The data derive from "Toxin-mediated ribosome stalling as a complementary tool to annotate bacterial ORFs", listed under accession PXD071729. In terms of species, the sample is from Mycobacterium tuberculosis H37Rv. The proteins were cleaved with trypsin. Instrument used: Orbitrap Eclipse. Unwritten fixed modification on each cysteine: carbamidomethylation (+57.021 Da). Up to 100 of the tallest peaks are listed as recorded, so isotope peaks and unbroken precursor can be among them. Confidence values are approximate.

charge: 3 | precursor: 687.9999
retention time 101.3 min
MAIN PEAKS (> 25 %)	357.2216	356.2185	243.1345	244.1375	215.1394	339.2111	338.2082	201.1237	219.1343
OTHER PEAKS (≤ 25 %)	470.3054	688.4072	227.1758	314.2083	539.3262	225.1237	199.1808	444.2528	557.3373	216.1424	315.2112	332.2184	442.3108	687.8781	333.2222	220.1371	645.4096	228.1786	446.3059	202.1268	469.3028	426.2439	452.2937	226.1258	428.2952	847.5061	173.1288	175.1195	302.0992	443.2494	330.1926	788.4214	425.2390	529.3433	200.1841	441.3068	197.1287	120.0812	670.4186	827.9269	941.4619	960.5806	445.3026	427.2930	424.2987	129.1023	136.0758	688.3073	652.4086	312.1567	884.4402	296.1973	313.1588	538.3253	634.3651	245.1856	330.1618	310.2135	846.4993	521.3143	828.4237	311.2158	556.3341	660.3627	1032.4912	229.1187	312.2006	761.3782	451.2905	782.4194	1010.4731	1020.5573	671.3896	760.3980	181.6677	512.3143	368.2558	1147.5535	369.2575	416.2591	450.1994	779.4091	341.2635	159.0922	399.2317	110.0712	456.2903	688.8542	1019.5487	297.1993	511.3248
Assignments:
175.12: y1
660.36: y6
788.42: y8
1032.49: y10
399.23: y3-H2O
Suggested sequence: CAAEDVVTALDEGAAATELR
How sure: 0.85
Modified residues: only the fixed ones
Chemical formula: C84H140N24O34S
Theoretical neutral mass: 2060.9684 Da
Precursor mass error: +4.6 ppm
Share of listed intensity explained: 2%
Cleavages seen: 4 of 19
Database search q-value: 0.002
Taxon: Mycobacterium tuberculosis
Order not shown by the fragments: C1-L10, D11-E12, G13-A14, A15-L19